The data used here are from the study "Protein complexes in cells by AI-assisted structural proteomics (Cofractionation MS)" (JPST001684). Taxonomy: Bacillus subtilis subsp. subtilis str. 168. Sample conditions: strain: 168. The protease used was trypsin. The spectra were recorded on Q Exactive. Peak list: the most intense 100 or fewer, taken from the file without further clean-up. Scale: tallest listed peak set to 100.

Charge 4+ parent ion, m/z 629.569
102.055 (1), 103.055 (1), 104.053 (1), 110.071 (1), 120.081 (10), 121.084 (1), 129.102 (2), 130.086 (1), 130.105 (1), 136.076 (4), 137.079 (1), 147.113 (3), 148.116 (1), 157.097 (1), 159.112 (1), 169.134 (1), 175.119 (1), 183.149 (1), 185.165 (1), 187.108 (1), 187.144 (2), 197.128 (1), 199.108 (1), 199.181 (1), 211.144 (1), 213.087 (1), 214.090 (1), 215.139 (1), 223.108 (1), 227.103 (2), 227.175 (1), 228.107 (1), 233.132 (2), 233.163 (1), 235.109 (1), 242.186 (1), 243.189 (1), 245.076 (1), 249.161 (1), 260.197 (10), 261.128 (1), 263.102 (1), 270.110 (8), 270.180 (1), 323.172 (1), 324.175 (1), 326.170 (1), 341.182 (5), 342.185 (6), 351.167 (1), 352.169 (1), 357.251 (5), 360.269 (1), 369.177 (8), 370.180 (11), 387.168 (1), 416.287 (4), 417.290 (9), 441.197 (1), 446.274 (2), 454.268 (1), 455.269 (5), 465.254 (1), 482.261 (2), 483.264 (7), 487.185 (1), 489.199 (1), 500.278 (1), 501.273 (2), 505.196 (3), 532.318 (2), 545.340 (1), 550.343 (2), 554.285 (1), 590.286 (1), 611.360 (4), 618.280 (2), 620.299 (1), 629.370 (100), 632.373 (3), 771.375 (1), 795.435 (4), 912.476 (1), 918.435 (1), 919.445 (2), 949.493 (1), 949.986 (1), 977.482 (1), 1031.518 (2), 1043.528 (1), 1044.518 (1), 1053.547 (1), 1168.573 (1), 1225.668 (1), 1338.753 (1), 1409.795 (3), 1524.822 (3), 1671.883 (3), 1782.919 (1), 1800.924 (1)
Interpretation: M[+15.9949]LEDLPEFDALLERGEFHPIK, near certain
Mods: oxidation on M1; Intensity explained: 24%; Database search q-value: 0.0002; Protein match: Carboxypeptidase 1 (ypwA, P50848); Location: 434-454; Observed mass: 2514.247 Da
Assignments: 147.113 y1, 260.197 y2, 357.251 y3, 1225.668 y10, 1338.753 y11, 1409.795 y12, 1524.822 y13, 1671.883 y14, 1800.924 y15, 949.493 y16(2+), 261.128 b2, 505.196 b4, 618.280 b5, 129.102 y1-H2O, 130.086 y1-NH3, 242.186 y2-H2O, 483.264 y8-H2O(2+), 1782.919 y15-H2O, 197.128 b2-CH4SO, 326.170 b3-CH4SO, 441.197 b4-CH4SO, 487.185 b4-H2O, 554.285 b5-CH4SO, 233.132 a2, 590.286 a5, 489.199 int. PEFD, 102.055 imm(E), 104.053 imm(M), 110.071 imm(H), 120.081 imm(F), 121.084 imm(F) iso1, 130.105 y1-H2O iso1, 148.116 y1 iso1, 949.986 y16(2+) iso1